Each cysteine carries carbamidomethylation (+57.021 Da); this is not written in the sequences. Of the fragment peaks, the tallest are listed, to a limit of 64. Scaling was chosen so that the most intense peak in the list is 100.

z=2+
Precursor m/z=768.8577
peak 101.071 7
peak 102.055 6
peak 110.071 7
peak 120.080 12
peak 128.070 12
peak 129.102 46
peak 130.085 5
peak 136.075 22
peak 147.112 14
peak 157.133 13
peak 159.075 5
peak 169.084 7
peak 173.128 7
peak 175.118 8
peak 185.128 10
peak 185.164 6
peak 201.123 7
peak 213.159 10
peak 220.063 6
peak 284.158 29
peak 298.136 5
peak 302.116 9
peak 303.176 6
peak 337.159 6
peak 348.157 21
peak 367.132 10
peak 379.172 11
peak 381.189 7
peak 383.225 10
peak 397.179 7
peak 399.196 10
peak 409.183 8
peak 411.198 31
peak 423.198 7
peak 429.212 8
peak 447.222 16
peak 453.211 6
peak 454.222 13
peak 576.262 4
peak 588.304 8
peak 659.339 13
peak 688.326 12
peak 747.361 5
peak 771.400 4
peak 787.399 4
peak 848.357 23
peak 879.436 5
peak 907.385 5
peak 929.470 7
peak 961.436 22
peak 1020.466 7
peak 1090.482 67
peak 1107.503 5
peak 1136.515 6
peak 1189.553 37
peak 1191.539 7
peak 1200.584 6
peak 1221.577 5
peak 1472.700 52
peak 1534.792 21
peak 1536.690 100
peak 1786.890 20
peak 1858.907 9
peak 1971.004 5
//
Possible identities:
1. M(+15.99)K(+72.02)VELCSFSGYK (prob. 75%)
Precursor neutral mass: 1535.701 Da
Ions assigned:
y1 147.11
y4 454.22
y6 688.33
y7 848.36
y8 961.44
y9 1090.48
y10 1189.55
b2 348.16
b3 447.22
b4 576.26
y1-H2O 129.10
y1-NH3 130.09
b2-CH4SO 284.16
b3-CH4SO 383.23
b3-H2O 429.21
prec 1536.69
Imm-E 102.06
Imm-F 120.08
Imm-Y 136.08

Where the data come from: The study's record names Homo sapiens and Mus musculus. Sample details: method: HCD, Orbitrap MS/MS peak list (MaxQuant). For digestion, trypsin was used. Fragment peaks have been charge-reduced to 1+ wherever their charge could be determined.